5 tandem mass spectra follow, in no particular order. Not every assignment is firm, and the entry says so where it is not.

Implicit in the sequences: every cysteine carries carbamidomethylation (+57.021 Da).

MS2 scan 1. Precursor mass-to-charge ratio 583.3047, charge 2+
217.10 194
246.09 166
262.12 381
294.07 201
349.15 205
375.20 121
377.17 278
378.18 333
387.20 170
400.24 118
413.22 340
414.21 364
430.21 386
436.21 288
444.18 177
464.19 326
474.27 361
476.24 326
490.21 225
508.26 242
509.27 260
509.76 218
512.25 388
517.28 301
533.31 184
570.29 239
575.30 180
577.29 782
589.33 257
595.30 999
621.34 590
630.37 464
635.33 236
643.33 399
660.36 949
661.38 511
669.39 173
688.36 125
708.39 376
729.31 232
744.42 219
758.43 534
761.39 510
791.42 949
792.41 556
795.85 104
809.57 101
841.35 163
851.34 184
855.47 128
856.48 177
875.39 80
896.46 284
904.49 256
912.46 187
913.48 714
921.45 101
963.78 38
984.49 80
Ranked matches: {"FNLMAIVSDR": "very high"}
Stretches of unproven order: F1-N2, S8-R10
Labelled peaks: 262.12 is b2, 375.20 is b3, 377.17 is y3, 387.20 is y7-H2O²⁺, 430.21 is internal NLMA, 476.24 is y4, 577.29 is b5, 589.33 is y5, 643.33 is y6-NH3, 660.36 is y6, 791.42 is y7, 904.49 is y8

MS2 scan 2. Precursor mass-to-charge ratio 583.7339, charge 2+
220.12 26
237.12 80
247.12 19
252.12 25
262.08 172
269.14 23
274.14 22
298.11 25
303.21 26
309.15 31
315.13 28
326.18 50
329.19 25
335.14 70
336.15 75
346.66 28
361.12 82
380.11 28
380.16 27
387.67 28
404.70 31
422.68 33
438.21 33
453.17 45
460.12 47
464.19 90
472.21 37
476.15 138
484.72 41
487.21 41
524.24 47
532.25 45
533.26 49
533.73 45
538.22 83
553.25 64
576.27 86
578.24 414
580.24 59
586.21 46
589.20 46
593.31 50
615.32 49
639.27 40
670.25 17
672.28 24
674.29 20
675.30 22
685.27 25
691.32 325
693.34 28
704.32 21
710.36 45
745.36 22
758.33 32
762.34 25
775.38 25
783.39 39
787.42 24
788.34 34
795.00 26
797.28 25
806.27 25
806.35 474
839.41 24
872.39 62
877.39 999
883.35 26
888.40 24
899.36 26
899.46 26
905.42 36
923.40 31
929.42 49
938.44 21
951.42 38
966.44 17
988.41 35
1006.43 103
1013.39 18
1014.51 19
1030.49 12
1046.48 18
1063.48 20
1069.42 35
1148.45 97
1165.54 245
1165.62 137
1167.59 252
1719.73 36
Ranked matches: {"CEADINECR": "very high"}
Stretches of unproven order: E7-R9
Labelled peaks: 361.12 is b3, 464.19 is y3, 472.21 is internal DINE, 476.15 is b4, 578.24 is y4, 674.29 is y5-NH3, 685.27 is b6-H2O, 691.32 is y5, 788.34 is y6-H2O, 806.35 is y6, 877.39 is y7, 988.41 is y8-H2O, 1006.43 is y8

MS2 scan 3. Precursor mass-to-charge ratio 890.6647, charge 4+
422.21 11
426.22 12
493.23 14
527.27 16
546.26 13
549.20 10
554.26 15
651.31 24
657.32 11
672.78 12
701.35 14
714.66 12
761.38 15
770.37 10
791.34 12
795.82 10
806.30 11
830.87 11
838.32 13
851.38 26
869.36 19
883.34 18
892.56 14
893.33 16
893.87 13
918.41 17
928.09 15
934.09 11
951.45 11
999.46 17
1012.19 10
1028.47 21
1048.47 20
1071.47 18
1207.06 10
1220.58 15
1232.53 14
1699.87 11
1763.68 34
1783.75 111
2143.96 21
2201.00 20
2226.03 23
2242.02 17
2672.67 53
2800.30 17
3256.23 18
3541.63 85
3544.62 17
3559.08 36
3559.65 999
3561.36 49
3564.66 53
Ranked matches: {"GTGENYRGNVAVTVSGHTCQHWSAQTPHTHNR": "high"}
Stretches of unproven order: G1-R7, G8-V10, A11-V14, S15-G16, H17-H21, W22-T26, P27-H28, H30-R32
Labelled peaks: 426.22 is y3, 527.27 is y4, 651.31 is b13-H2O²⁺, 701.35 is b14-NH3²⁺, 714.66 is y18³⁺, 761.38 is y6, 928.09 is y25³⁺, 999.46 is y16²⁺, 1048.47 is b10, 1071.47 is y18²⁺, 2226.03 is b21, 3559.65 is parent

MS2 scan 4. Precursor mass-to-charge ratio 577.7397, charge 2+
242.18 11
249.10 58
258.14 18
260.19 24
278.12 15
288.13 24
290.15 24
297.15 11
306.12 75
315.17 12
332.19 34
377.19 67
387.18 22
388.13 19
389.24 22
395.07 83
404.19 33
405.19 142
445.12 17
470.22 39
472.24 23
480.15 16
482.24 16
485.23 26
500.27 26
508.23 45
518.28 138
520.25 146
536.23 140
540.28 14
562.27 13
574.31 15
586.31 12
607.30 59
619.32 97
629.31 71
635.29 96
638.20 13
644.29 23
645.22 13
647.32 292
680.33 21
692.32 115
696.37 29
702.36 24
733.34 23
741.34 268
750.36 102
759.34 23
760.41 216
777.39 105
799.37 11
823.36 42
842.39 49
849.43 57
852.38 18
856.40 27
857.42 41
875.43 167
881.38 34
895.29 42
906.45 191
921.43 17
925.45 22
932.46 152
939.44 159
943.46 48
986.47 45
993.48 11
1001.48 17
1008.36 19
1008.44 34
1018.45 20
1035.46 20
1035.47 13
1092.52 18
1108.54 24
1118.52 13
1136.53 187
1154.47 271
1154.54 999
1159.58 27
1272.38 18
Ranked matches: {"ENDM(+15.99)EMEIK": "low", "ENDMEM(+15.99)EIK": "very low"}
Labelled peaks for the leading candidate: 242.18 is y2-H2O, 260.19 is y2, 389.24 is y3, 895.29 is b7, 1008.36 is b8, 1154.47 is parent

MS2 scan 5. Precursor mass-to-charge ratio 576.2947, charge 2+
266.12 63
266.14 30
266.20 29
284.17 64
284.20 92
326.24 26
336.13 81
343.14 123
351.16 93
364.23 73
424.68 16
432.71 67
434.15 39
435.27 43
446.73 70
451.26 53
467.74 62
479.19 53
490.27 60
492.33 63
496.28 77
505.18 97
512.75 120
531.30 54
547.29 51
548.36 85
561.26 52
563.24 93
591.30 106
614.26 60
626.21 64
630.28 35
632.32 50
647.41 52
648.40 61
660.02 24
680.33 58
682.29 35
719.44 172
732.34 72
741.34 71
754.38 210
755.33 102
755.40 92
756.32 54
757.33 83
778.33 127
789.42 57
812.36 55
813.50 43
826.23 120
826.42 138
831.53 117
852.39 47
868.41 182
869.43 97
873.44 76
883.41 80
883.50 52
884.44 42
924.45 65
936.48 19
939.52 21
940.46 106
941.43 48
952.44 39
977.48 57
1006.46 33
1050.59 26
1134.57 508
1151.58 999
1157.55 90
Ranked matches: {"CCLAHLLHK": "high"}
Stretches of unproven order: H5-L6, H8-K9
Labelled peaks: 284.17 is y2, 434.15 is b3, 492.33 is y4-H2O, 496.28 is y8²⁺, 505.18 is b4, 647.41 is y5, 755.33 is b6, 831.53 is y7, 868.41 is b7, 1151.58 is parent

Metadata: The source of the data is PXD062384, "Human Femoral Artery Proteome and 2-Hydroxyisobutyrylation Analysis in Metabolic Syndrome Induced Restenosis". In terms of species, the sample is from Homo sapiens. Proteolysis was carried out with trypsin. The mass spectrometer was timsTOF Pro. Where isotope peaks gave a fragment's charge, it was converted to its singly charged m/z.